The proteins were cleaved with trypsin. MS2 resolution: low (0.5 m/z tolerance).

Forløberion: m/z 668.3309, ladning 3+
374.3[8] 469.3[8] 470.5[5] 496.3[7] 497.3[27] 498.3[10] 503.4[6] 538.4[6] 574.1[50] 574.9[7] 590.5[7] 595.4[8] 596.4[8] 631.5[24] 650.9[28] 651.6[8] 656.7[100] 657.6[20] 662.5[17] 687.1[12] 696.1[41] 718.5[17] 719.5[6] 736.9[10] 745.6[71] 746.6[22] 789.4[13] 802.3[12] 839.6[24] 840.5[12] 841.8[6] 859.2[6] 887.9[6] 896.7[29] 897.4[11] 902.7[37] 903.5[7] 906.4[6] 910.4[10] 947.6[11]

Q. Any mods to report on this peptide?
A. None.

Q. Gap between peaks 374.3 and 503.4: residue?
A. Between the peaks lies a gap of 129.1, matching glutamate (E), for which the residue mass is 129.0.

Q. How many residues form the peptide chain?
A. 19 amino acid residues.

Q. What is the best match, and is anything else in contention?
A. {"QASNIVEDAKGTASQEAQR": "very high, 99%"}

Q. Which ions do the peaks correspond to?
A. 374.3 [y3]; 503.4 [y4]; 718.5 [y6]; 789.4 [y7]; 947.6 [y9]; 538.4 [y10 2+]; 574.1 [y11 2+]; 696.1 [y13 2+]; 745.6 [y14 2+]; 802.3 [y15 2+]; 859.2 [y16 2+]; 902.7 [y17 2+]; 496.3 [b5-H2O]; 595.4 [b6-H2O]; 839.6 [b8-H2O]; 910.4 [b9-H2O]; 497.3 [b5-NH3 or y14 3+]; 631.5 [y5 or y12 2+]; 687.1 [b14 2+ or y13-H2O 2+]; 662.5 [p-H2O 3+]; 719.5 [y6 M+1]; 840.5 [b8-H2O M+1]

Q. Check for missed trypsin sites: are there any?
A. Missed cleavage count: 1; located after K10.

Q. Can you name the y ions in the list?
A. y3, y4, y6, y7, y9, y10, y11, y13, y14, y15, y16 and y17.